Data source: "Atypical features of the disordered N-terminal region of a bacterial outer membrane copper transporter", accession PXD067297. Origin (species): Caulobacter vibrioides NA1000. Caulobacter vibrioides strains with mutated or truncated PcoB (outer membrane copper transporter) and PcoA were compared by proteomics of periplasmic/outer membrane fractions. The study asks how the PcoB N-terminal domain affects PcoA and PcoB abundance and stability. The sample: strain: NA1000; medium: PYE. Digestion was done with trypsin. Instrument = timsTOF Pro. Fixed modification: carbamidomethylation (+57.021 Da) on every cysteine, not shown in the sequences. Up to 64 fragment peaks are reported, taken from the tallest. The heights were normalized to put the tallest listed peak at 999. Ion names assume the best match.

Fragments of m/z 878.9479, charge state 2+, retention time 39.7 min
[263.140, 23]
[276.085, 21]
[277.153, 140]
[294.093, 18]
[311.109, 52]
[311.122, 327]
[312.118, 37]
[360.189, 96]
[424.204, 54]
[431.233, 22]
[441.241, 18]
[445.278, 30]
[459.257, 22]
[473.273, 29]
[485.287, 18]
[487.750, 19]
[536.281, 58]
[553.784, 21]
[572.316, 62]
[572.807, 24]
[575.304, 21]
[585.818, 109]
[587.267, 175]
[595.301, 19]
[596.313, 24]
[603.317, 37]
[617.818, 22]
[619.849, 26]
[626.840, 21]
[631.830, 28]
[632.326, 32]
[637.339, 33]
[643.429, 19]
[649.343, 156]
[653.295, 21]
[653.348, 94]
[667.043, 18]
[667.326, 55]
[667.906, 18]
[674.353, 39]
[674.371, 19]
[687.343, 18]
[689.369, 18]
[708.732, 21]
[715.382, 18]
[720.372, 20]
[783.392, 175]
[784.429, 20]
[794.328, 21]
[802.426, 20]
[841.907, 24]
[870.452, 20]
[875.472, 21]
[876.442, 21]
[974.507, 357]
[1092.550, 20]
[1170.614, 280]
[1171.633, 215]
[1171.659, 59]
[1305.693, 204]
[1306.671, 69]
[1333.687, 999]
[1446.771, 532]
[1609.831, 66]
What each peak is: internal VY (263.14); internal YI (277.15); y2 (311.12); internal PVY (360.19); y3 (424.20); b5 (441.24); internal VPVY (459.26); internal PVYI (473.27); b10 2+ (487.75); b11 2+ (536.28); b12 2+ (585.82); y4 (587.27); b7-NH3 (632.33); b7 (649.34); b14-NH3 2+ (715.38); y6 (783.39); prec-NH3 2+ (870.45); b10 (974.51); b12 (1170.61); a13 (1305.69); b13 (1333.69); b14 (1446.77); b15 (1609.83)
Sequences that fit: {"AAVQAAHPEVPVYIYE": 0.99}
PTMs: none; Calculated monoisotopic mass: 1755.8832 Da; Error: -1.1 ppm; Explained intensity: 74%; Backbone bonds with an ion: 8 of 15; Taxon: Caulobacter vibrioides; Residues whose order the peaks leave open: A1-A5, A6-H7, P8-V10